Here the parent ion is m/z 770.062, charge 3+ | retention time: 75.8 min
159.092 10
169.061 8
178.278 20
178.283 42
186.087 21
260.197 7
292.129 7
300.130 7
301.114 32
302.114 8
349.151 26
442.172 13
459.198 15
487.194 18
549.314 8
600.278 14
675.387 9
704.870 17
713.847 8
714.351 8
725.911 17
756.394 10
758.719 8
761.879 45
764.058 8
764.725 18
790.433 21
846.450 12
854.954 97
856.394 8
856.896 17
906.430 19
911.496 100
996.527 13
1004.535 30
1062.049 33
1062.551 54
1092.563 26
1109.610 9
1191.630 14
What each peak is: 260.197 -> y2 +LK, 675.387 -> y12^2+, 725.911 -> y13^2+ +T, 790.433 -> y14^2+ +E, 854.954 -> y15^2+ +E, 911.496 -> y16^2+ +I, 1004.535 -> y17^2+ +W, 1062.049 -> y18^2+ +D, 186.087 -> b2 +AN, 301.114 -> b3 +D, 487.194 -> b4 +W, 600.278 -> b5 +I, 169.061 -> b2-NH3, 459.198 -> a4, 764.058 -> p-H2O^3+, 302.114 -> int DW, 159.092 -> imm(W), 1062.551 -> y18^2+ isotope
Peptide call: ANDWIEETGAEYKVEISLLK
Confidence: 90%
Formula: C104H162N24O35
Calculated monoisotopic mass: 2307.1634 Da
Intensity explained: 59%
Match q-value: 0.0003
From protein: Putative RNA methyltransferase YpsC (ypsC, P50840)
Taxon: Bacillus subtilis
Measured neutral mass: 2307.164 Da

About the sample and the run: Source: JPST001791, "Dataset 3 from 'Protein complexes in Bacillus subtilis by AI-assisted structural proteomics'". Biological source: Bacillus subtilis subsp. subtilis str. 168. Digested with trypsin. The measurements were made on Orbitrap Fusion Lumos.